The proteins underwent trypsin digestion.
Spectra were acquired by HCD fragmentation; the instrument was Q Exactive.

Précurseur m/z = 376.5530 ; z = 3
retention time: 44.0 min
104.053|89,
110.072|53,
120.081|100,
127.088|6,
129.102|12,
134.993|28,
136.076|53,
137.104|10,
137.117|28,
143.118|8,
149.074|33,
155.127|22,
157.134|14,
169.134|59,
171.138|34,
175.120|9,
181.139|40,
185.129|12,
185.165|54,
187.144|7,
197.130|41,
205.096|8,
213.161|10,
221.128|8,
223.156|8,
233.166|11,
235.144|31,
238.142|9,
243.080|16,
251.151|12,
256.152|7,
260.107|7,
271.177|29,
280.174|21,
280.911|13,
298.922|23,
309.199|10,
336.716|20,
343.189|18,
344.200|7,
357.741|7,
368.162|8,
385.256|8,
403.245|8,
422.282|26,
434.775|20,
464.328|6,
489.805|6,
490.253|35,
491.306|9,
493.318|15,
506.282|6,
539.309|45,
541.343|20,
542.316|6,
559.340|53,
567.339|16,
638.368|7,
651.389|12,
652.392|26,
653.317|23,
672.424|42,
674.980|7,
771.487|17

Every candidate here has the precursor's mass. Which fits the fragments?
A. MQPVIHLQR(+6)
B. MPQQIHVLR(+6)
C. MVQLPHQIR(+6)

The answer is A, MQPVIHLQR(+6). Count of matched b and y ions: 10 for A, 2 for B and 4 for C.

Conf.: secure
Fragment annotation:
  181.139 y(1)
  309.199 y(2)
  422.282 y(3)
  559.340 y(4)
  280.174 y(4)²⁺
  672.424 y(5)
  336.716 y(5)²⁺
  771.487 y(6)
  434.775 y(7)²⁺
  260.107 b(2)
  542.316 y(4)-NH3
  243.080 b(2)-NH3
  104.053 imm(M)
  110.072 imm(H)